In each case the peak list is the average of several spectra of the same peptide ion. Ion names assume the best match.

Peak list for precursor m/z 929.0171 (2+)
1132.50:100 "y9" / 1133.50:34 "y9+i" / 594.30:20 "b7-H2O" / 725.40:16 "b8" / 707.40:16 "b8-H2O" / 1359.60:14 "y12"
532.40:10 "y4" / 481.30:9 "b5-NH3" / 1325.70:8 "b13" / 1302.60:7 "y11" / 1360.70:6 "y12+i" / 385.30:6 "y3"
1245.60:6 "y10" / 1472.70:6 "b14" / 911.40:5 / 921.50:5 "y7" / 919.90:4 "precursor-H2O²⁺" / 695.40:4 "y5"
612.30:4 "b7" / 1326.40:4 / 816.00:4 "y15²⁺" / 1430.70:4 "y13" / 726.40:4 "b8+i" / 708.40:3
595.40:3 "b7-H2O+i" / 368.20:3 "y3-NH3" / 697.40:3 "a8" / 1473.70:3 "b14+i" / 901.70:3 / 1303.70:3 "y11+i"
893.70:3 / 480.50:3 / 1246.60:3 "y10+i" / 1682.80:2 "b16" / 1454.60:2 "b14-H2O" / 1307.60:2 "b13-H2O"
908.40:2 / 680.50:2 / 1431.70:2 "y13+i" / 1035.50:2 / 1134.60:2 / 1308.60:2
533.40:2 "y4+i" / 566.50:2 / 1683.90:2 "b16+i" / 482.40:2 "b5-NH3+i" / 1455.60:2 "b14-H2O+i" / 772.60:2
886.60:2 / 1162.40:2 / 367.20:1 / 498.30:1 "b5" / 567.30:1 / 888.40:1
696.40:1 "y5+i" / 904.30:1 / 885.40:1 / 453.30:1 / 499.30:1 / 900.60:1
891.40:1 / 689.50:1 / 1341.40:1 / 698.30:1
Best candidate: IISLAGGLPNPEYFPIR
Certainty: 0.99
PTMs: none | Elemental formula: C88H137N21O23 | Calculated mass: 1856.0196 Da | Bond coverage: 11 of 16 | From protein: Aromatic amino acid aminotransferase C56E4.03 (SPAC56E4.03, O14192) | Position in protein: 38-54 | Protein's organism: Schizosaccharomyces pombe | Stretches of unproven order: S3-L4, P9-N10, P11-E12, P15-I16

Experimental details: The biological source of the sample is Schizosaccharomyces pombe. The fragmentation method was CID. Fragment m/z values are accurate only to about 0.5.